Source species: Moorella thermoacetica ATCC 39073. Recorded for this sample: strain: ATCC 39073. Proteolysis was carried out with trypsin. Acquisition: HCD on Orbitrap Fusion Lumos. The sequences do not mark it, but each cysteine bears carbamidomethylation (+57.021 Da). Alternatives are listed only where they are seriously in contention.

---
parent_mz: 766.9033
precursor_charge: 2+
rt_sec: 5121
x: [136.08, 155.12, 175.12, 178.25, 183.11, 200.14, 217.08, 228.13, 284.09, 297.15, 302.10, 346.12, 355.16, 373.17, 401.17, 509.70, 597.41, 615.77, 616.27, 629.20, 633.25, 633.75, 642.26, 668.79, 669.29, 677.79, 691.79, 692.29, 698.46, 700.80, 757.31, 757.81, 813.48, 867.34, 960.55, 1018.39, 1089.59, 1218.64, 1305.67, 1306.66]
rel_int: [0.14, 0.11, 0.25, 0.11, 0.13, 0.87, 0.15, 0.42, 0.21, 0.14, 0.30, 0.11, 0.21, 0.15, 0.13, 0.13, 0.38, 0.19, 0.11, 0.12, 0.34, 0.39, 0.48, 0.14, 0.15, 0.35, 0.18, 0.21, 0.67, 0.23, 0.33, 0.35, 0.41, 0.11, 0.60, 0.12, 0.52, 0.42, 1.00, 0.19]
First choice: NLSEEFDTPVILR (99%)
Monoisotopic mass: 1531.7882 Da; Share of listed intensity explained: 51%; Backbone bonds with an ion: 8 of 12; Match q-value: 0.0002
Peak labels:
175.12 y1 +R
597.41 y5
698.46 y6 +T
813.48 y7 +D
960.55 y8 +F
1089.59 y9 +E
1218.64 y10 +E
1305.67 y11 +S
228.13 b2 +NL
297.15 b3-H2O
200.14 a2
217.08 int(SE)
346.12 int(SEE)